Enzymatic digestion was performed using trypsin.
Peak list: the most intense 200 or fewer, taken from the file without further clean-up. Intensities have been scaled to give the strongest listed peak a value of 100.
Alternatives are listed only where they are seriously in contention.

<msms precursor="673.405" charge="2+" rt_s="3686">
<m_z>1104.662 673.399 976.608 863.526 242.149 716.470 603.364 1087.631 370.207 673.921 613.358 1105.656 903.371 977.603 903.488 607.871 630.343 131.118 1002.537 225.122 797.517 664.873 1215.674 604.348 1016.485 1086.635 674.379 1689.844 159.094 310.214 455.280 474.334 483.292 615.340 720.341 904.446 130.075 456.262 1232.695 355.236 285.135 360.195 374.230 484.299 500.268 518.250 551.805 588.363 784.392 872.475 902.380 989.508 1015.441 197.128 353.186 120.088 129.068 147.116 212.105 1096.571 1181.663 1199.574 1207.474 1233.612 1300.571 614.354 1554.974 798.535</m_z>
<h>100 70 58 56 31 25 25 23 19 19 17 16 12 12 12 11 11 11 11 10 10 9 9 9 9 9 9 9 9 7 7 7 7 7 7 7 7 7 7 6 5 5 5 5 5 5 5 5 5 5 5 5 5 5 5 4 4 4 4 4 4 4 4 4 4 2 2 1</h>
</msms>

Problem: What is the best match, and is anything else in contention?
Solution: LQQIFIELTLK
Certainty: 0.85
Close rivals: LQQLFIELTLK - 0.15
Mass alone cannot separate the I and L versions.

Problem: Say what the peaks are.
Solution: 147.12: y1 | 225.12: b2-NH3 | 242.15: b2 | 353.19: b3-NH3 | 370.21: b3 | 474.33: y4 | 483.29: b4 | 603.36: y5 | 607.87: y10-H2O 2+ | 613.36: b5-NH3 | 614.35: b5-NH3 isotope | 630.34: b5 | 664.87: p-NH3 2+ | 673.40: p 2+ | 716.47: y6 | 863.53: y7 | 872.48: b7 | 976.61: y8 | 977.60: y8 isotope | 1086.64: b9 | 1087.63: y9-NH3 | 1104.66: y9 | 1105.66: y9 isotope | 1181.66: b10-H2O | 1215.67: y10-NH3 | 1232.70: y10

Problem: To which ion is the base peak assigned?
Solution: m/z 1104.662 corresponds to y9, i.e. the last 9 residues (QIFIELTLK), charge 1+.

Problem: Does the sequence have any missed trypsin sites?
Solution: No site was missed.

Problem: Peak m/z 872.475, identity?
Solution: The peak at m/z 872.475 is b7: the first 7 residues (LQQIFIE), charge 1+.